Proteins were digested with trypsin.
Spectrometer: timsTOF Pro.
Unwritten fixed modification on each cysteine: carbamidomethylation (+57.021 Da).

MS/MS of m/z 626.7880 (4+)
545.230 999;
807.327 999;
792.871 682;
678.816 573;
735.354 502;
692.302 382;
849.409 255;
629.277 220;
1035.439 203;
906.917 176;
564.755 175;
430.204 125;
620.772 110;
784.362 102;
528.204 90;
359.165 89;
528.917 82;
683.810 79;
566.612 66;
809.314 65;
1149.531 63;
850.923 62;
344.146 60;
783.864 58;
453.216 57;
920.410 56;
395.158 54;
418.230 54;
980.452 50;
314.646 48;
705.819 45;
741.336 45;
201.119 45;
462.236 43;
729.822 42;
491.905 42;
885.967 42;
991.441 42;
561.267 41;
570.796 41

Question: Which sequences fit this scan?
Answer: RSDADFDLDLVEHEERDEWK
Confidence: 99%

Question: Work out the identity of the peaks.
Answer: 462.236 y3 | 991.441 y7 | 564.755 y8²⁺ | 629.277 y9²⁺ | 678.816 y10²⁺ | 735.354 y11²⁺ | 792.871 y12²⁺ | 528.917 y12³⁺ | 849.409 y13²⁺ | 566.612 y13³⁺ | 906.917 y14²⁺ | 980.452 y15²⁺ | 359.165 b3 | 430.204 b4 | 545.230 b5 | 692.302 b6 | 807.327 b7 | 920.410 b8 | 1035.439 b9 | 620.772 y9-NH3²⁺ | 783.864 y12-H2O²⁺ | 784.362 y12-NH3²⁺ | 528.204 b5-NH3 | 395.158 b7-H2O²⁺ | 344.146 internal-DLD

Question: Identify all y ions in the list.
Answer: y3, y7, y8, y9, y10, y11, y12, y13, y14 and y15.

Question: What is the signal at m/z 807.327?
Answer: The signal at m/z 807.327 corresponds to b7, namely the first 7 residues (RSDADFD), charge 1+.

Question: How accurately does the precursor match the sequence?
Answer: The expected m/z is 626.7886, making the error -0.9 ppm.